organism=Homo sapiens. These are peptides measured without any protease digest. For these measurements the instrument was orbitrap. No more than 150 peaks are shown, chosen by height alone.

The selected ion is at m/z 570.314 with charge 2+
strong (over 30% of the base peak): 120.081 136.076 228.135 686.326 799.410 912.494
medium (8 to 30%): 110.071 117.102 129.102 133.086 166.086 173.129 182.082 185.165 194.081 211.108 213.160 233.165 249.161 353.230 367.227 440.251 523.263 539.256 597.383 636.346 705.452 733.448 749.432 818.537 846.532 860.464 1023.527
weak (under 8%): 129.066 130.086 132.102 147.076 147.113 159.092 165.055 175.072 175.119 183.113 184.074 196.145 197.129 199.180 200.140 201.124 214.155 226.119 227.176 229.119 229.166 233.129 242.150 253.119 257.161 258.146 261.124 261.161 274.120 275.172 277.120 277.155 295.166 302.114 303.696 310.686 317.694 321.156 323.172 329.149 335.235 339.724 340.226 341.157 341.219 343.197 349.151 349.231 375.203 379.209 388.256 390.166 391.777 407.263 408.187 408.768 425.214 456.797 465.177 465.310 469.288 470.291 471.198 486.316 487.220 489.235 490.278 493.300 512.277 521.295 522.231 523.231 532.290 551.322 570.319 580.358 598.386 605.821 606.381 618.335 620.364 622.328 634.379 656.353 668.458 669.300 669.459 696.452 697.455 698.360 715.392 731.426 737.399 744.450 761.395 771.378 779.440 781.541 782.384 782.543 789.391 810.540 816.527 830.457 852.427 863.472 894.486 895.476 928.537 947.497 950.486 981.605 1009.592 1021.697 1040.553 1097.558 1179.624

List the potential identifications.
VQILFNSRY (very strong, 99%)

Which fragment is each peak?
{"912.49": "y7", "799.41": "y6", "228.14": "b2", "120.08": "imm F", "136.08": "imm Y", "686.33": "y5", "211.11": "b2-NH3", "1023.53": "y8-NH3", "539.26": "y4", "182.08": "y1", "233.17": "internal LF-CO", "199.18": "internal IL-CO", "570.32": "precursor 2+", "227.18": "internal IL", "341.22": "b3", "242.15": "internal QI", "261.12": "y4-H2O 2+", "200.14": "a2", "261.16": "internal LF", "1040.55": "y8", "321.16": "y2-NH3", "214.16": "internal QI-CO", "425.21": "y3", "522.23": "y4-NH3", "669.30": "y5-NH3", "349.15": "internal FNS", "375.20": "internal LFN", "408.19": "y3-NH3", "782.38": "y6-NH3", "894.49": "y7-H2O", "895.48": "y7-NH3"}

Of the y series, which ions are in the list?
y1, y3, y4, y5, y6, y7 and y8.

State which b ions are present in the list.
b2 and b3.

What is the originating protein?
General transcription factor II-I repeat domain-containing protein 1 (GTF2IRD1, Q9UHL9), residues 355 to 363.